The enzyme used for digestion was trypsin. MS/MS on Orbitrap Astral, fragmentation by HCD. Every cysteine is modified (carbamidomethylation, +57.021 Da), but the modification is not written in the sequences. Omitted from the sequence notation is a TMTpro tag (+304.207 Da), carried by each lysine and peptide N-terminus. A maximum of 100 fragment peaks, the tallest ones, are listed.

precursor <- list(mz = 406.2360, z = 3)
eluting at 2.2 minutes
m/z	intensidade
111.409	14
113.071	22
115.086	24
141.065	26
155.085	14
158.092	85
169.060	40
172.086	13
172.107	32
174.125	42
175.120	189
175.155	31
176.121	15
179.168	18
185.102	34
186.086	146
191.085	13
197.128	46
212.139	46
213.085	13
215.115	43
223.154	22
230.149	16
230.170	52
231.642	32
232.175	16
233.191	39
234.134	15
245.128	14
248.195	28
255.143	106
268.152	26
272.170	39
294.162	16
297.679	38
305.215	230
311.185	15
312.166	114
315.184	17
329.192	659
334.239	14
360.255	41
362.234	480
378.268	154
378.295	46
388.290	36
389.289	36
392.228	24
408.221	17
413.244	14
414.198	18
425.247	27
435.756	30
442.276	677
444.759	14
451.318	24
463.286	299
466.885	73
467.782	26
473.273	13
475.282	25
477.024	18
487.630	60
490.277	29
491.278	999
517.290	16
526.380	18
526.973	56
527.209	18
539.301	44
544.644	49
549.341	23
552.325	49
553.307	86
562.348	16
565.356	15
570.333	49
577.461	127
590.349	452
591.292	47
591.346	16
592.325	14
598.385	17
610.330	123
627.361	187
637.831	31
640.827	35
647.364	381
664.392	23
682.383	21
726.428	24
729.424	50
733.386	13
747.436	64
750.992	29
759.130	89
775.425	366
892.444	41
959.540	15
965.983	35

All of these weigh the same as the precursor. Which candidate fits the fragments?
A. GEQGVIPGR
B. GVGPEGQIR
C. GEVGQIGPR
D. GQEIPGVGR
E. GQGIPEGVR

The answer is C. The b and y ion matches total 7 for A, 2 for B, 12 for C, 2 for D and 2 for E.

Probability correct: 99%
What each peak is: 158.09: y1-NH3; 175.12: y1; 176.12: y1 iso1; 186.09: internal GQ; 255.14: y2-NH3; 272.17: y2; 305.22: intact tag; 312.17: y3-NH3; 329.19: y3; 334.24: a1; 362.23: b1; 414.20: internal EVGQ; 425.25: y4-NH3; 442.28: y4; 463.29: a2; 473.27: b2-H2O; 491.28: b2; 553.31: y5-NH3; 562.35: a3; 570.33: y5; 590.35: b3; 610.33: y6-NH3; 627.36: y6; 647.36: b4; 726.43: y7; 775.43: b5